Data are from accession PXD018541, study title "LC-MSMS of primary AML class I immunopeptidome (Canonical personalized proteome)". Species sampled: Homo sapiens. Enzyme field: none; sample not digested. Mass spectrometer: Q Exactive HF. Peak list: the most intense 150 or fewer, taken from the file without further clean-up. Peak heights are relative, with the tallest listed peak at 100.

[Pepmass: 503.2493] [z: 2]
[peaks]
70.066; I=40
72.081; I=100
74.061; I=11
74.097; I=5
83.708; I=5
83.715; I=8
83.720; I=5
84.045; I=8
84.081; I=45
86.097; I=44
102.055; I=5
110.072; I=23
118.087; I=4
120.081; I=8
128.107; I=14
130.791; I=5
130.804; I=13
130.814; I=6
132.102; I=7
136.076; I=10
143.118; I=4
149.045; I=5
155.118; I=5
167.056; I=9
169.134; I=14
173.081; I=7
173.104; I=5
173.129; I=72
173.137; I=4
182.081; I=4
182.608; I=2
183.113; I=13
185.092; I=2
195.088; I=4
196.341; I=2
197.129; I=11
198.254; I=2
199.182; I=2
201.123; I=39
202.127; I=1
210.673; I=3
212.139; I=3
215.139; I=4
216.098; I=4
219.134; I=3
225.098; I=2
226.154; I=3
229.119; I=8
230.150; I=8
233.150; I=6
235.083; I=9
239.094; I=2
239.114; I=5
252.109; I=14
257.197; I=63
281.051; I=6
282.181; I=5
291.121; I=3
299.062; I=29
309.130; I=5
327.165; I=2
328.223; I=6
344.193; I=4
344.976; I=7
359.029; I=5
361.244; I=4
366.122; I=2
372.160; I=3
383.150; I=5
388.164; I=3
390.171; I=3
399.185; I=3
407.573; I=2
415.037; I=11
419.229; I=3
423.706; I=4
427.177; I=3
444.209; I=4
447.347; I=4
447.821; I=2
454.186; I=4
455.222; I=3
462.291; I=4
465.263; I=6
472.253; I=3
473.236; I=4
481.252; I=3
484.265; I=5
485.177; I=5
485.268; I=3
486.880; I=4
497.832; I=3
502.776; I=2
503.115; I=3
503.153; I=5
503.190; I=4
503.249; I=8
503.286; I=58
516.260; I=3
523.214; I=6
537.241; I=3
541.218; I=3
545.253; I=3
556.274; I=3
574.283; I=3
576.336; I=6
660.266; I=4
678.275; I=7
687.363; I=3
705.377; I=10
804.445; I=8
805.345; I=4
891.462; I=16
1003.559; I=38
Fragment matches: [(132.102, "y1"), (328.223, "y3"), (252.109, "b2"), (383.150, "b3"), (454.186, "b4"), (541.218, "b5"), (678.275, "b6"), (235.083, "b2-NH3"), (366.122, "b3-NH3"), (660.266, "b6-H2O"), (503.249, "p^2"), (427.177, "internal-HMAS"), (70.066, "immonium P"), (72.081, "immonium V"), (86.097, "immonium L/I"), (110.072, "immonium H")]
Putative peptide: NHMASHPVL [0.99]
PTMs: none
Elemental formula: C43H68N14O12S
Precursor mass error: -2.1 ppm
Matched intensity: 26%
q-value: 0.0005
Protein: Sorting nexin-18 (SNX18, Q96RF0)
Residues: 361-369
Species: Homo sapiens
Observed mass: 1004.484 Da
Order not shown by the fragments: N1-H2, P7-V8